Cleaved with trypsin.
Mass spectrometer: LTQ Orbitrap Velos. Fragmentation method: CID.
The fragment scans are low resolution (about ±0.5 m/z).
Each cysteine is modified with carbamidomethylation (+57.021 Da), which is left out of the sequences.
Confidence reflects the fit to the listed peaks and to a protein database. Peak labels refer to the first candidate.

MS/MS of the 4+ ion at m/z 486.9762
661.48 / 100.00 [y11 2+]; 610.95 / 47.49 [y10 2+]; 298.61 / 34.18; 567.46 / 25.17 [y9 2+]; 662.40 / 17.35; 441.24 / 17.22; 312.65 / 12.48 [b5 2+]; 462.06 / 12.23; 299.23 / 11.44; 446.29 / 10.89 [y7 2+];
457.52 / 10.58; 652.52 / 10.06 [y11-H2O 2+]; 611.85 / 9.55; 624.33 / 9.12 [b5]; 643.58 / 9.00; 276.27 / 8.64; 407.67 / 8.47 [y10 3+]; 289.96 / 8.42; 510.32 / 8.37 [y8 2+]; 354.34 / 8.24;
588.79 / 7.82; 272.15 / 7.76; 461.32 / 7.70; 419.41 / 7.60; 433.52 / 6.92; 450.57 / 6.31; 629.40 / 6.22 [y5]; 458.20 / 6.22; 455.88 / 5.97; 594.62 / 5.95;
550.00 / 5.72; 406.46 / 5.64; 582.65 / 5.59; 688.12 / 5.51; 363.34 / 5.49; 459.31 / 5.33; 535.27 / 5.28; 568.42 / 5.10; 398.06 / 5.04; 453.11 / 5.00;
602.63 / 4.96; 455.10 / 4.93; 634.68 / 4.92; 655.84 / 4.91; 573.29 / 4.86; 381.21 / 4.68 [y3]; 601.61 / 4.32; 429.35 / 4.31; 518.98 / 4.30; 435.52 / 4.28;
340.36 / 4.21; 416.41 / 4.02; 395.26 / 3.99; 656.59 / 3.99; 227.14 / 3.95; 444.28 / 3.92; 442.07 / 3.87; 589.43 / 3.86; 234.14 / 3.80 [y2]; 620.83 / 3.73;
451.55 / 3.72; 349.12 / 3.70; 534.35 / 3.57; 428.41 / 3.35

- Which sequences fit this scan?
  YKNFATSNKM(+15.99)DM(+15.99)TFSK, probability 99%